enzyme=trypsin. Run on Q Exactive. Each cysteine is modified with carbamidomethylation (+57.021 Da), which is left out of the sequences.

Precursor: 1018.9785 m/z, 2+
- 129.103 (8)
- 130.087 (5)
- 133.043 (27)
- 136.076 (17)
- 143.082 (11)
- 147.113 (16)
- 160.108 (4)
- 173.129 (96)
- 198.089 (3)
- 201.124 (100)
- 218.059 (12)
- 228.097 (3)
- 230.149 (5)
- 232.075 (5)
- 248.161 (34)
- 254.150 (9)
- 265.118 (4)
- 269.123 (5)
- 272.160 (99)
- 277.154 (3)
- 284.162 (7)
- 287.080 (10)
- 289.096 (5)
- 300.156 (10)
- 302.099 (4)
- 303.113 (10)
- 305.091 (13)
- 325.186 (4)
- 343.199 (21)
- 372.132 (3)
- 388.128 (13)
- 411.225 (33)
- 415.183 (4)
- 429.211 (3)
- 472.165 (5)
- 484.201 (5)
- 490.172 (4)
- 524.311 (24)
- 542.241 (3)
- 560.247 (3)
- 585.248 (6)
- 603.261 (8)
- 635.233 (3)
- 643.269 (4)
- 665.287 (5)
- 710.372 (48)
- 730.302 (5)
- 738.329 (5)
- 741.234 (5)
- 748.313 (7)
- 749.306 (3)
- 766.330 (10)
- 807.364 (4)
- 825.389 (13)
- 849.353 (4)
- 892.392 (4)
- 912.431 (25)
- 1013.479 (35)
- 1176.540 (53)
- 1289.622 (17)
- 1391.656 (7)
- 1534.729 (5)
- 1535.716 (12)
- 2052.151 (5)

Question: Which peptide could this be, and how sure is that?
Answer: SIAACGSTLYTSDGELYTK (0.99)

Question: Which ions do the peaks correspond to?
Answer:
129.103	y1-H2O
130.087	y1-NH3
133.043	imm C(cam)
136.076	imm Y
143.082	AA internal
147.113	y1
173.129	a2
201.124	b2
218.059	CG internal
230.149	y2-H2O
232.075	AC internal
248.161	y2
254.150	b3-H2O
265.118	YT internal
272.160	b3
277.154	LY internal
287.080	CGS-H2O internal
289.096	ACG internal
300.156	GEL internal
302.099	DGE internal
303.113	AAC internal
305.091	CGS internal
325.186	b4-H2O
343.199	b4
411.225	y3
415.183	DGEL internal
524.311	y4
542.241	b6-H2O
560.247	b6
710.372	y6
912.431	y8
1013.479	y9
1176.540	y10
1289.622	y11
1534.729	y14

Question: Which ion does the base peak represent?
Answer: m/z 201.124 is b2: the first 2 residues (SI), charge 1+.

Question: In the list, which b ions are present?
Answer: b2, b3, b4 and b6.

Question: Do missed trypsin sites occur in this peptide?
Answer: The peptide contains none.

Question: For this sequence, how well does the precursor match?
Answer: The calculated m/z comes out at 1018.9777, for an error of +0.8 ppm.